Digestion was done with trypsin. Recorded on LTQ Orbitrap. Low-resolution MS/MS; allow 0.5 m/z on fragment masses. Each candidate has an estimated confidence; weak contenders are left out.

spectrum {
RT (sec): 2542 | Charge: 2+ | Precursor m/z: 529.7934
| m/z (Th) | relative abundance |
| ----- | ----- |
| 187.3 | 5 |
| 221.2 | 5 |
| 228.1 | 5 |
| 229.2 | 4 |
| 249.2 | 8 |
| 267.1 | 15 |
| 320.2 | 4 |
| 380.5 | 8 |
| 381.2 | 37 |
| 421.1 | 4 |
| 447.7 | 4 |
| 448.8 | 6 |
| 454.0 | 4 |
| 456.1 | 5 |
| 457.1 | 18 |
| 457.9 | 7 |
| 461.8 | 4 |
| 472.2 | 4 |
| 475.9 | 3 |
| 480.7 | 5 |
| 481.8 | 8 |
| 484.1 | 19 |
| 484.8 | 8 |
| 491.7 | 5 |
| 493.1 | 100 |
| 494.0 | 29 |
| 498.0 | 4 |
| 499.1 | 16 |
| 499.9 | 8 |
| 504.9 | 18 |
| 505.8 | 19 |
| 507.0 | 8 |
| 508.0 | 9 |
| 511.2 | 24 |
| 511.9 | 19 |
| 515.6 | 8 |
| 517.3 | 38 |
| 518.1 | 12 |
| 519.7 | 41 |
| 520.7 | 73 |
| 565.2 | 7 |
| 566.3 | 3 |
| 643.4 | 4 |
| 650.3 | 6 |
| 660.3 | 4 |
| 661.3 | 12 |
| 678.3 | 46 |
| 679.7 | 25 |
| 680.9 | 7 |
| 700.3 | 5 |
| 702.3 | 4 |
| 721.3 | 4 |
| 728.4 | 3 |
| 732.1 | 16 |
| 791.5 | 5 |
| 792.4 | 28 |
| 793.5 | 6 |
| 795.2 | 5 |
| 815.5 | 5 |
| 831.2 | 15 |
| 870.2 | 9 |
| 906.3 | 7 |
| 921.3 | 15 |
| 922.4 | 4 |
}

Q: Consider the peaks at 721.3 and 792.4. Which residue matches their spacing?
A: Gap 71.1: alanine (A), residue mass 71.0.

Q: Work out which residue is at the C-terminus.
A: K, lysine.

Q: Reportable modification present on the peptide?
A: Yes, it is modified: a heavy SILAC label on K9.

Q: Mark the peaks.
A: precursor-H2O 2+ 520.7; b_6 678.3; y_3 381.2; y_7 792.4; b_2 267.1; y_8 921.3; b_6-NH3 661.3; b_2-H2O 249.2; b_5 565.2; b_8 906.3; a_6 650.3; y_7 isotope 793.5; y_6 721.3; b_6-H2O 660.3; y_8 isotope 922.4; b_5 isotope 566.3

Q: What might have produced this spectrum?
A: HEANLLPMK(+6)
Match confidence: confident

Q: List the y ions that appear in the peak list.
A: y3, y6, y7 and y8.

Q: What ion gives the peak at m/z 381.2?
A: At m/z 381.2: y_3, corresponding to the last 3 residues (PMK), charge 1+.

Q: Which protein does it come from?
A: Growth arrest-specific protein 2 (Gas2, P11862), residues 30 to 38.